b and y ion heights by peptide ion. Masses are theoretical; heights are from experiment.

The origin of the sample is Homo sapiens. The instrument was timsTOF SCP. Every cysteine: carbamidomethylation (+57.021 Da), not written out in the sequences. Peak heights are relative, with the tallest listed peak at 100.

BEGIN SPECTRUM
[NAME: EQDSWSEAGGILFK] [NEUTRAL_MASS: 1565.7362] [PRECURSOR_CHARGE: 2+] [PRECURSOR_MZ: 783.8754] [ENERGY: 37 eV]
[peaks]
258.1085,49 b2; 294.1812,32 y2
373.1354,57 b3; 407.2653,65 y3
460.1674,32 b4; 520.3494,63 y4
577.3708,70 y5; 634.3923,100 y6
646.2467,42 b5; 705.4294,70 y7
733.2787,29 b6; 834.4720,25 y8
862.3214,33 b7; 921.5040,76 y9
933.3585,19 b8; 1047.4014,27 b10
1107.5834,17 y10; 1160.4855,30 b11
1194.6154,20 y11; 1309.6423,30 y12
END SPECTRUM

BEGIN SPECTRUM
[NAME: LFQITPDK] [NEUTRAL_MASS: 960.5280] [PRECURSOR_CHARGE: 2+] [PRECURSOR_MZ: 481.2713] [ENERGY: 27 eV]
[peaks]
359.1925,67 y3; 389.2183,100 b3
460.2402,67 y4; 573.3243,56 y5
701.3828,62 y6; 848.4512,41 y7
END SPECTRUM

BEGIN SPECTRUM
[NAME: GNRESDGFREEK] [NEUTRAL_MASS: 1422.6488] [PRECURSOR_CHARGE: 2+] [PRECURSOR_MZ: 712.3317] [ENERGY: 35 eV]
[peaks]
405.1980,45 y3; 457.2154,54 b4
659.2744,95 b6; 708.3675,100 y5
765.3890,40 y6; 863.3642,63 b8
967.4479,56 y8
END SPECTRUM

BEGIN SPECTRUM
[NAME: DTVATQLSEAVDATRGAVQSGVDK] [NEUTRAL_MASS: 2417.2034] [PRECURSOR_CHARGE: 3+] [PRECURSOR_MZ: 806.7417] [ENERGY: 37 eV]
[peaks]
217.0819,49 b2; 316.1503,36 b3
387.1874,69 b4; 418.2296,30 y4
488.2351,37 b5; 505.2617,37 y5
594.8202,58 y12++; 616.2937,46 b6
652.3337,41 y13++; 701.8679,60 y14++
729.3777,11 b7; 732.3887,64 y7
801.9077,41 y16++; 808.3997,83 b16++
845.4238,77 y17++; 860.4472,37 y9
893.4525,37 b18++; 901.9658,55 y18++
957.4818,57 b19++; 965.9951,76 y19++
1016.4895,100 b10; 1016.5189,42 y20++
1016.5483,38 y10; 1052.0375,26 y21++
1101.5717,21 y22++; 1303.6600,27 y13
END SPECTRUM

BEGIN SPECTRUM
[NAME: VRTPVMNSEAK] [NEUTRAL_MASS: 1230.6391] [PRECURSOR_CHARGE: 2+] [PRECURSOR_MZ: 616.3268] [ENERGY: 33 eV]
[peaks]
218.1499,84 y2; 347.1925,70 y3
357.2245,68 b3; 434.2245,100 y4
553.3456,64 b5; 679.3079,67 y6
684.3862,83 b6; 778.3763,47 y7
798.4291,89 b7; 875.4291,86 y8
885.4611,70 b8; 1014.5037,64 b9
1085.5408,38 b10
END SPECTRUM

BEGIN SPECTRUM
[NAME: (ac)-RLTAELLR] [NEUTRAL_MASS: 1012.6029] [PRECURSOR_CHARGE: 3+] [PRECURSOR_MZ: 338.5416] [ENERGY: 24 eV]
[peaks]
288.2030,82 y2; 401.2871,100 y3
413.2507,59 b3; 484.2878,63 b4
530.3297,82 y4; 613.3304,43 b5
726.4145,6 b6
END SPECTRUM

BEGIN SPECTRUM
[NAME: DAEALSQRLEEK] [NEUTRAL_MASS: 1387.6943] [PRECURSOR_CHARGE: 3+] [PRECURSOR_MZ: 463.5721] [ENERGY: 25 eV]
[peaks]
276.1554,50 y2; 316.1139,59 b3
387.1510,36 b4; 445.2405,52 y7++
501.7826,85 y8++; 518.2820,32 y4
537.3011,79 y9++; 557.2804,51 b10++
601.8224,100 y10++; 637.3409,78 y11++
674.3832,30 y5; 715.3257,15 b7
889.4738,46 y7
END SPECTRUM